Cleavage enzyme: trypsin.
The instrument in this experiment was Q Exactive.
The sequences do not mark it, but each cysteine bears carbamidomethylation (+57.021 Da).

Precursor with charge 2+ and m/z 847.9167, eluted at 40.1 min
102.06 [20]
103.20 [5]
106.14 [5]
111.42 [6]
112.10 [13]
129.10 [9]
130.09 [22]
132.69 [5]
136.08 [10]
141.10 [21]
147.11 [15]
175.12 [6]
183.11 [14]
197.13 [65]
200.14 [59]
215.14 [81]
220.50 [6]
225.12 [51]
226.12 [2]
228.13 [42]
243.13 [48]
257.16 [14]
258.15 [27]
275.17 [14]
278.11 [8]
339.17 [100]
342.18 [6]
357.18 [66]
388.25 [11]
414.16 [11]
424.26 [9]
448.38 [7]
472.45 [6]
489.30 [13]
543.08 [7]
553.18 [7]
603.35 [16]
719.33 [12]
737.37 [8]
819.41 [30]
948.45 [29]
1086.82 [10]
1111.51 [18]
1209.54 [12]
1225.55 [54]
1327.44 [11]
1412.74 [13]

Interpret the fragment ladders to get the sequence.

Precursor: m/z 847.9167; charge: 2+; neutral mass: 1693.819 Da.

y fragments, read from the C-terminus, starting with one water and one proton (19.018):
y1 147.11: +128.09 = K
y2 275.17: +128.06 = Q
y3 388.25: +113.08 = L/I
y4 489.30: +101.05 = T
y5 603.35: +114.05 = N
y7 819.41: +216.06 = possibly D + T, or E + S
y8 948.45: +129.04 = E
y9 1111.51: +163.06 = Y
y10 1225.55: +114.04 = N
Whole peptide (MH+) minus the last y ion: 469.28 = an unassigned stretch

b ladder as read from the N-terminus, with a proton (1.007) as the base:
b2 243.13: +242.12 = possibly E + L/I, or K + N
b3 357.18: +114.05 = N

Across the two ladders, b 357.18 to the complement of y 1225.55: 113.10 = L/I

From these steps alone: [242.12 Da]NLNYE[216.06 Da]NTLQK. Each L may be isoleucine.

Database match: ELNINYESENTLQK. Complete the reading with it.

EL accounts for the 242.12 gap (calc. 242.127).
SE accounts for the 216.06 gap (calc. 216.075).
Total: 1693.816 Da calculated, 1693.819 Da from the precursor.

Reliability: confident
Fragment ions: [(102.06, "a1"), (129.10, "y1-H2O"), (130.09, "y1-NH3"), (136.08, "imm(Y)"), (147.11, "y1"), (200.14, "int(LN-CO)"), (215.14, "a2"), (225.12, "b2-H2O"), (228.13, "int(LN)"), (243.13, "b2"), (257.16, "y2-H2O"), (258.15, "y2-NH3"), (275.17, "y2"), (278.11, "int(NY)"), (339.17, "b3-H2O"), (357.18, "b3"), (388.25, "y3"), (489.30, "y4"), (603.35, "y5"), (819.41, "y7"), (948.45, "y8"), (1111.51, "y9"), (1225.55, "y10")]